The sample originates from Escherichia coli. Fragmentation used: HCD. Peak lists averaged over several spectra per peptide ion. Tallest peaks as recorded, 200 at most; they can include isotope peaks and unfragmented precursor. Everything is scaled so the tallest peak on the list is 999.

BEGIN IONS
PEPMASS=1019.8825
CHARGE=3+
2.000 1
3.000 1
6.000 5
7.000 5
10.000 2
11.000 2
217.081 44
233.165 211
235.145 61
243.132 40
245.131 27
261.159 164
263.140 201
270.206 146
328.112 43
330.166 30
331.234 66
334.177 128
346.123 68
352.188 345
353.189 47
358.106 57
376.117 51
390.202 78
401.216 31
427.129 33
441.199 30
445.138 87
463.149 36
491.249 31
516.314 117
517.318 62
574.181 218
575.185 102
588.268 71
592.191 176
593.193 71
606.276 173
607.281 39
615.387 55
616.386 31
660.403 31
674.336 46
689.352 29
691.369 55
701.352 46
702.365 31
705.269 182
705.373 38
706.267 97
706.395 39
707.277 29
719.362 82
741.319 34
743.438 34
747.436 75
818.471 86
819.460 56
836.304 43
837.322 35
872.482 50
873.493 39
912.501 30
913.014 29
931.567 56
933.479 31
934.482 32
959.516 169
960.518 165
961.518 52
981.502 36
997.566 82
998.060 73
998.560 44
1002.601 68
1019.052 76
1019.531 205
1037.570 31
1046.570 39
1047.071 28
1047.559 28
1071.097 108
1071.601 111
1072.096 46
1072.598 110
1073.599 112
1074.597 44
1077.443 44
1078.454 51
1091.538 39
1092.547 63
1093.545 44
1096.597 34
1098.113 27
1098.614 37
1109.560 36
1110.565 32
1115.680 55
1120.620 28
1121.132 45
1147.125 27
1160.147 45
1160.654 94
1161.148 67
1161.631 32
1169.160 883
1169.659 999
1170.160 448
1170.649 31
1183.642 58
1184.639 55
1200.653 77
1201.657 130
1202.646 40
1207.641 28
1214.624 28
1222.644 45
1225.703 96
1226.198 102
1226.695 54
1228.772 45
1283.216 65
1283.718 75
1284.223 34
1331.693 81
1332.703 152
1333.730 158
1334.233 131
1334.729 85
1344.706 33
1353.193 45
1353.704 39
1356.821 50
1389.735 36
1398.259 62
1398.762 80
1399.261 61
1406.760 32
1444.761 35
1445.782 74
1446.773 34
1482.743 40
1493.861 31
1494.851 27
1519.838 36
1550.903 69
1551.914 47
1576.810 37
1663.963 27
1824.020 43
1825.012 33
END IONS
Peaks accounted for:
- y8, 819.46
- b2, 261.16
- b3, 390.20
- b4, 491.25
- b5, 606.28
- b6, 719.36
- y22-NH3^2, 1161.63
- b5-H2O, 588.27
- b6-H2O, 701.35
- a2, 233.17
- a6, 691.37
- b5+i, 607.28
- b6-H2O+i, 702.37
Interpretation: FLETDIPVFGIC(cm)LGHQLLALASGAKTVK(cm) [strong]
Modified residues: carboxymethylation on C12 and carboxymethylation on K28; Formula: C140H225N33O41S; Matched intensity: 9%; Bonds covered: 6 of 27; Organism: Escherichia coli; Order taken from the database: F1-L2, P7-L20, A21-K28